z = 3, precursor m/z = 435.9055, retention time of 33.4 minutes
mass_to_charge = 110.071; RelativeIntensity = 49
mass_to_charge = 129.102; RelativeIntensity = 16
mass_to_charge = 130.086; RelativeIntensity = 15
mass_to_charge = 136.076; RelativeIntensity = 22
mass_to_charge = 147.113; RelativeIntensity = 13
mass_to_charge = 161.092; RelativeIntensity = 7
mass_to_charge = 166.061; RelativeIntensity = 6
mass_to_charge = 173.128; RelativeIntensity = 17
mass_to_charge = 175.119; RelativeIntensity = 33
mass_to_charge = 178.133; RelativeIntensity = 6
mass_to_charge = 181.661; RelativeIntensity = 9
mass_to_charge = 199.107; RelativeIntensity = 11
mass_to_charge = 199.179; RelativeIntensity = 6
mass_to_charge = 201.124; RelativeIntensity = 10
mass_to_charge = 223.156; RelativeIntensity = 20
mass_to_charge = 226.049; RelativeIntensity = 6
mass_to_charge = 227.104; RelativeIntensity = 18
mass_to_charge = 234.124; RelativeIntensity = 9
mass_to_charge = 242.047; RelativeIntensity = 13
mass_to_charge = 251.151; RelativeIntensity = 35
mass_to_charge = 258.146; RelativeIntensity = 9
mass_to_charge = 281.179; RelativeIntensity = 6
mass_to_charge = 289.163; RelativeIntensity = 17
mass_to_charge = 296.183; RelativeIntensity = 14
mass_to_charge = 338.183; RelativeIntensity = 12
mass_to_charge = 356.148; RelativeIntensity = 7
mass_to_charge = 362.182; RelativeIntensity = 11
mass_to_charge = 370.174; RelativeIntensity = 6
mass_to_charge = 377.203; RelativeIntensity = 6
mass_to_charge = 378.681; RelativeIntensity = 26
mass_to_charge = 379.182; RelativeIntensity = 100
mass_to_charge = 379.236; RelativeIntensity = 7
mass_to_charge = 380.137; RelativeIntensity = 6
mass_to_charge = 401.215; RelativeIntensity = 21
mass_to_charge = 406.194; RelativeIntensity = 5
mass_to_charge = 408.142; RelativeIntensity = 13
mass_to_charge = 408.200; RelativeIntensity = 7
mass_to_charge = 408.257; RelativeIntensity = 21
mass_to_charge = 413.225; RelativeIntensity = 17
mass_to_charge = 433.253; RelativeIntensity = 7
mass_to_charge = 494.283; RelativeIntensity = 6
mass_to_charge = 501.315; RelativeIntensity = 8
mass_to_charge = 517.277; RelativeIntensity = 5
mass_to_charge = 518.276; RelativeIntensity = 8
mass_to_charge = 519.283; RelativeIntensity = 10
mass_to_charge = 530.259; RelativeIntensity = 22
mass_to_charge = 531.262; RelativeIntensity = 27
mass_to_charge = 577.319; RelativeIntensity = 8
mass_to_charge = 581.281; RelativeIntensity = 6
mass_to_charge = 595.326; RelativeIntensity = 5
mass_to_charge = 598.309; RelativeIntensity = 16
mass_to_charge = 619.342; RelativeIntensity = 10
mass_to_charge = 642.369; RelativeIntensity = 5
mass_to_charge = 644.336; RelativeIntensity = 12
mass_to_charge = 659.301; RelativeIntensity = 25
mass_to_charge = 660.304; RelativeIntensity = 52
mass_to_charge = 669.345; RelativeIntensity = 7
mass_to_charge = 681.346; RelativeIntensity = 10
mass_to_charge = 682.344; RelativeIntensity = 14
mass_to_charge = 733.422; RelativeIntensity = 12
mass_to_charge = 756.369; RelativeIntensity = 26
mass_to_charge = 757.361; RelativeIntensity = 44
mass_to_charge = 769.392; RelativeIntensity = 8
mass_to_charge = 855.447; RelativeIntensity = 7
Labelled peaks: immonium H 110.07, y1 175.12, a2 223.16, b2 251.15, internal VSA 258.15, b3 338.18, y7-NH3++ 370.17, y3 413.23, b4-H2O 433.25, y10-H2O++ 519.28, y5-NH3 581.28, y5 598.31, y6 669.35, y7 756.37, y8 855.45
Peptide matches: {"LHSLVSAGQTHR": 0.99}
Theoretical neutral mass: 1304.6949 Da
Explained intensity: 26%
Bonds covered: 8 of 11
Precursor neutral mass: 1304.695 Da
Order not fixed by the main ion series: L1-H2, G8-Q9, T10-H11

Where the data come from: The sample material stems from Mycobacterium tuberculosis H37Rv. The digest was prepared with trypsin. The mass spectrometer was Orbitrap Eclipse.